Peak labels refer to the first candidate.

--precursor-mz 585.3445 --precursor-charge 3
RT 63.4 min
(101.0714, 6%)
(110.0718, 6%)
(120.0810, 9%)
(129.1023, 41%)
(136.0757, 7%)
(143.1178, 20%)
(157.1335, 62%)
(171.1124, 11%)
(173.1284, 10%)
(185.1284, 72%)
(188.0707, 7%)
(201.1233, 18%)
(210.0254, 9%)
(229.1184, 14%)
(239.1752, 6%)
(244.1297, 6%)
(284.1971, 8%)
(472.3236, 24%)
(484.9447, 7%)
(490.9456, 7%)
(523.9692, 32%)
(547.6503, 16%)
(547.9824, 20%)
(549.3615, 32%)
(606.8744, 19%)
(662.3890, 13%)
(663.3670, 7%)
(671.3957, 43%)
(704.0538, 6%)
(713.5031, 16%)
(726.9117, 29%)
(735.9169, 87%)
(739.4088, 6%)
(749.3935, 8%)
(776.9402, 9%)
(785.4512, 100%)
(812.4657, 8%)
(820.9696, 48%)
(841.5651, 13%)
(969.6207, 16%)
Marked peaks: 472.3236 is y4, 713.5031 is y6, 841.5651 is y7, 969.6207 is y8, 549.3615 is y9++, 606.8744 is y10++, 671.3957 is y11++, 735.9169 is y12++, 490.9456 is y12+++, 785.4512 is y13++, 523.9692 is y13+++, 820.9696 is y14++, 547.6503 is y14+++, 185.1284 is b2, 284.1971 is b3, 662.3890 is y11-H2O++, 726.9117 is y12-H2O++, 776.9402 is y13-NH3++, 157.1335 is a2, 143.1178 is internal AV-CO, 171.1124 is internal AV, 201.1233 is internal VE-CO, 229.1184 is internal VE, 244.1297 is internal DK, 101.0714 is imm(Q), 547.9824 is y14+++ iso1
Shortlist:
* LAVEEDKQQKIARLL, firm
PTMs: none
Precursor error: +1.1 ppm
Intensity explained: 84%
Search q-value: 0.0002
Source protein: Calcium homeostasis endoplasmic reticulum protein (CHERP, Q8IWX8)
Species: Homo sapiens
Precursor neutral mass: 1753.012 Da
Order not shown by the fragments: K10-I11, A12-L15

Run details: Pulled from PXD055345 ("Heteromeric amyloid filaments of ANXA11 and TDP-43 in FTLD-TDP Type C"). The biological material was derived from Homo sapiens. Sample details: material: prefrontal cortex, sarkosyl-insoluble filament extract; clinical group: FTLD-TDP type C; extract: sarkosyl-insoluble, chymotrypsin digest; fraction: 3. Protease for the digest: chymotrypsin. Instrument = Q Exactive Plus; fragmentation = HCD.